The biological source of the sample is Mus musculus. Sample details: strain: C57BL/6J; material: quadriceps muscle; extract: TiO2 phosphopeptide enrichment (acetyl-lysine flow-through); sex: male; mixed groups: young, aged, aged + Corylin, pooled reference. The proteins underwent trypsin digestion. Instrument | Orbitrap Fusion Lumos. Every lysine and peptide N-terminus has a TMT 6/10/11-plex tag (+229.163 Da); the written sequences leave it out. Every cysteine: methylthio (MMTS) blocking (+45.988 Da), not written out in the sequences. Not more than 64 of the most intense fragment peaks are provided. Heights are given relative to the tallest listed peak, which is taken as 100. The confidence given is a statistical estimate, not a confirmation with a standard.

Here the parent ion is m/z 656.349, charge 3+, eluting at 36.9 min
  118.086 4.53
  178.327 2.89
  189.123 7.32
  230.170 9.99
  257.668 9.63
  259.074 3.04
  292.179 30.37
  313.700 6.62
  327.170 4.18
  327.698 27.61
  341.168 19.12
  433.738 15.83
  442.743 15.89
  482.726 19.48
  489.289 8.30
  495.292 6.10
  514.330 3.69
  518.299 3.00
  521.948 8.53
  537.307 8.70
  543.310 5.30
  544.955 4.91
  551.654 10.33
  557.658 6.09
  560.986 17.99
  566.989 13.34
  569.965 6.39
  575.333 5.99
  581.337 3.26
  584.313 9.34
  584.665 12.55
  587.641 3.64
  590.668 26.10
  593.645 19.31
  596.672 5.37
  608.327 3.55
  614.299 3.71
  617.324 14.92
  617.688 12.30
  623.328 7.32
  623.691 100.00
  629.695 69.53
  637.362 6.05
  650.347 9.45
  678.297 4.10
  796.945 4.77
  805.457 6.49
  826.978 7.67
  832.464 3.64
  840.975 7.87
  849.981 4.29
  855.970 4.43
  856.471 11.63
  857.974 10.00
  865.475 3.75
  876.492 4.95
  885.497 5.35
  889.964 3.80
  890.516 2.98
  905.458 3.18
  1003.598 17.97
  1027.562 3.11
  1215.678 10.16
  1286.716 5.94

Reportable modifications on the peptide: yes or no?
Yes. On the peptide: phosphorylation on S3.

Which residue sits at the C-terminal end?
V (valine).

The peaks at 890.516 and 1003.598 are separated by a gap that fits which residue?
A gap of 113.082 fits leucine or isoleucine (L/I), residue mass 113.084.

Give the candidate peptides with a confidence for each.
QRS[+79.9663]APDLKESGAAV
Confidence: 98%

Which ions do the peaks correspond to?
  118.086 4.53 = y1
  178.327 2.89 = none
  189.123 7.32 = y2
  230.170 9.99 = tag ion
  257.668 9.63 = b2++
  259.074 3.04 = none
  292.179 30.37 = b3-H3PO4++
  313.700 6.62 = none
  327.170 4.18 = none
  327.698 27.61 = b4-H3PO4++
  341.168 19.12 = b3++
  433.738 15.83 = b6-H3PO4++
  442.743 15.89 = none
  482.726 19.48 = b6++
  489.289 8.30 = none
  495.292 6.10 = none
  514.330 3.69 = b2
  518.299 3.00 = none
  521.948 8.53 = none
  537.307 8.70 = none
  543.310 5.30 = none
  544.955 4.91 = none
  551.654 10.33 = none
  557.658 6.09 = none
  560.986 17.99 = none
  566.989 13.34 = none
  569.965 6.39 = none
  575.333 5.99 = none
  581.337 3.26 = none
  584.313 9.34 = none
  584.665 12.55 = none
  587.641 3.64 = none
  590.668 26.10 = none
  593.645 19.31 = none
  596.672 5.37 = none
  608.327 3.55 = none
  614.299 3.71 = none
  617.324 14.92 = none
  617.688 12.30 = none
  623.328 7.32 = none
  623.691 100.00 = parent-H3PO4+++
  629.695 69.53 = none
  637.362 6.05 = none
  650.347 9.45 = parent-H2O+++
  678.297 4.10 = none
  796.945 4.77 = none
  805.457 6.49 = b11-H3PO4++
  826.978 7.67 = none
  832.464 3.64 = none
  840.975 7.87 = b12-H3PO4++
  849.981 4.29 = none
  855.970 4.43 = none
  856.471 11.63 = none
  857.974 10.00 = none
  865.475 3.75 = none
  876.492 4.95 = b13-H3PO4++
  885.497 5.35 = none
  889.964 3.80 = b12++
  890.516 2.98 = y7
  905.458 3.18 = none
  1003.598 17.97 = y8
  1027.562 3.11 = none
  1215.678 10.16 = y10
  1286.716 5.94 = y11

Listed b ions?
b2, b3, b6 and b12.

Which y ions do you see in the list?
y1, y2, y7, y8, y10 and y11.

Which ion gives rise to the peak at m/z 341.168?
Peak at m/z 341.168, assigned b3++: the first 3 residues (QRS), charge 2+.